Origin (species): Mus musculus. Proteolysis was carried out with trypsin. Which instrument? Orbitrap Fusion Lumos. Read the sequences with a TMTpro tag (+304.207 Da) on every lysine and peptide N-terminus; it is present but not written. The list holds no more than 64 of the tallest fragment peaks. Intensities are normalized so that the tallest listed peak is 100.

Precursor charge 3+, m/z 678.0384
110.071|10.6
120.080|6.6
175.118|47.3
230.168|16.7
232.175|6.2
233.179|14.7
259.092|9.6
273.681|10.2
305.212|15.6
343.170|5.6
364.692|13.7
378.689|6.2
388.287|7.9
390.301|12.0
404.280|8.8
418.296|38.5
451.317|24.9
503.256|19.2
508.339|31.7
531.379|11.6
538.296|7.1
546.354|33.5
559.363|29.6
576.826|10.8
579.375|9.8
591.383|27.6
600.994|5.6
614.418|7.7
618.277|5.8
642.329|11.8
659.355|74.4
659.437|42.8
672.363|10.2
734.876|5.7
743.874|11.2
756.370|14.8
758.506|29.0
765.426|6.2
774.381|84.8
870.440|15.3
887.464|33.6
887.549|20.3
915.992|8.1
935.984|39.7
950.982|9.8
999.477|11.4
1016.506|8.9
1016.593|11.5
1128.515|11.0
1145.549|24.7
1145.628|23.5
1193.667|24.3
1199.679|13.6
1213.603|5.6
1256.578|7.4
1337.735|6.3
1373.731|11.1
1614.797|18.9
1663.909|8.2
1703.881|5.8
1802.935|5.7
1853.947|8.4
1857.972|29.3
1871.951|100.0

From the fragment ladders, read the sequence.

The uncharged mass of the precursor at m/z 678.0384 (3+) is 2031.093 Da.

Stepping through the y ions from the C-terminus, beginning from water plus a proton (19.018):
y1 175.118: +156.100 = R
y(n) 503.256: +328.138 = a gap (residues unknown)
y(n) 659.355: +156.099 = R
y(n) 774.381: +115.026 = D
y(n) 887.464: +113.083 = L/I
y(n) 1016.506: +129.042 = E
y(n) 1145.549: +129.043 = E
y(n) 1614.797: +469.248 = a gap (residues unknown)
What is left from the last y ion to MH+: 417.30 = L/I with the terminal +304.21

From the N-terminus, the b series, with one proton (1.007) as its origin:
b1 418.296: +417.289 = L/I with the terminal +304.21
b2 546.354: +128.058 = Q
b3 659.437: +113.083 = L/I
b4 758.506: +99.069 = V
b5 887.549: +129.043 = E
b6 1016.593: +129.044 = E
b7 1145.628: +129.035 = E
b9 1373.731: +228.103 = a gap, perhaps D + L/I, or E + V, or M + P, or N + N
b(n) 1857.972: +484.241 = a gap (residues unknown)
The gap from the last b ion to the whole peptide (MH+, less water) is 156.12, which corresponds to R

Together the steps give LQLVEEELDR<328.138>R, with each open stretch written as its mass. L = Leu or Ile.

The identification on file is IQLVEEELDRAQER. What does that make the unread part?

The gap of 328.138 is AQE, calculated 328.138.
Total: 2031.092 Da calculated, 2031.093 Da from the precursor.

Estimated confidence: very strong
Identified fragments: 175.118 (y(1)), 259.092 (internal-EE), 305.212 (tag ion), 343.170 (internal-DRA), 378.689 (y(6)-18(2+)), 390.301 (a(1)), 418.296 (b(1)), 503.256 (y(4)), 546.354 (b(2)), 642.329 (y(5)-17), 659.355 (y(5)), 659.437 (b(3)), 672.363 (prec-17(3+)), 734.876 (y(12)-18(2+)), 743.874 (y(12)(2+)), 756.370 (y(6)-18), 758.506 (b(4)), 765.426 (b(10)(2+)), 774.381 (y(6)), 870.440 (y(7)-17), 887.464 (y(7)), 887.549 (b(5)), 999.477 (y(8)-17), 1016.506 (y(8)), 1016.593 (b(6)), 1128.515 (y(9)-17), 1145.549 (y(9)), 1145.628 (b(7)), 1256.578 (y(10)-18), 1373.731 (b(9)), 1614.797 (y(13)), 1857.972 (b(13))